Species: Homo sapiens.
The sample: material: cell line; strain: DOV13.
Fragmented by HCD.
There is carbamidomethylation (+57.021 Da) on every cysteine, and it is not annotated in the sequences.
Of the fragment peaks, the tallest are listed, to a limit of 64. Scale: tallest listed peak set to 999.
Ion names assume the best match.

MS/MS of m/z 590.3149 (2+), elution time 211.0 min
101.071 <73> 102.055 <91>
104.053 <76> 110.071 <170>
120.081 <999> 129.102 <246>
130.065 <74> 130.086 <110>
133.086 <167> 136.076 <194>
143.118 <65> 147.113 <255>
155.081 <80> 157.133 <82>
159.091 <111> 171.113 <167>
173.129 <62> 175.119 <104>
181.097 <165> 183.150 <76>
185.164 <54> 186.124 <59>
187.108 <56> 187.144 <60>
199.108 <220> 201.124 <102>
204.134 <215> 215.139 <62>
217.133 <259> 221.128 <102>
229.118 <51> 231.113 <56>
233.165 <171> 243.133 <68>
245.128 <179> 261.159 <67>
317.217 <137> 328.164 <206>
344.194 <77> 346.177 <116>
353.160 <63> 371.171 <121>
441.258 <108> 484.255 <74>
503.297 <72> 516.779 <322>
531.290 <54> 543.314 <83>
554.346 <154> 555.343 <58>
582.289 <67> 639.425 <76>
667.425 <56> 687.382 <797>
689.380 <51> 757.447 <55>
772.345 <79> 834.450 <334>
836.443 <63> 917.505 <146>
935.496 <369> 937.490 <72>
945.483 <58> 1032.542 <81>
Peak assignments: 147.113: y1 +K; 204.134: y2 +G; 317.217: y3 +L; 503.297: y4 +W; 687.382: y6 +PS; 344.194: y6++; 834.450: y7 +F; 935.496: y8 +T; 1032.542: y9 +P; 516.779: y9++; 245.128: b2 +FP; 346.177: b3 +T; 129.102: y1-H2O; 130.086: y1-NH3; 186.124: y2-H2O; 187.108: y2-NH3; 328.164: b3-H2O; 217.133: a2; 143.118: int. LG-CO; 171.113: int. LG; 181.097: int. PT-H2O; 199.108: int. PT; 353.160: int. PSW-H2O; 371.171: int. PSW; 484.255: int. PSWL; 120.081: imm. F; 159.091: imm. W
ID: FPTFPSWLGK (high, 99%)
Modifications: none; Calculated mass: 1178.6124 Da; Precursor error: +2.4 ppm; Species: Homo sapiens; Measured neutral mass: 1178.615 Da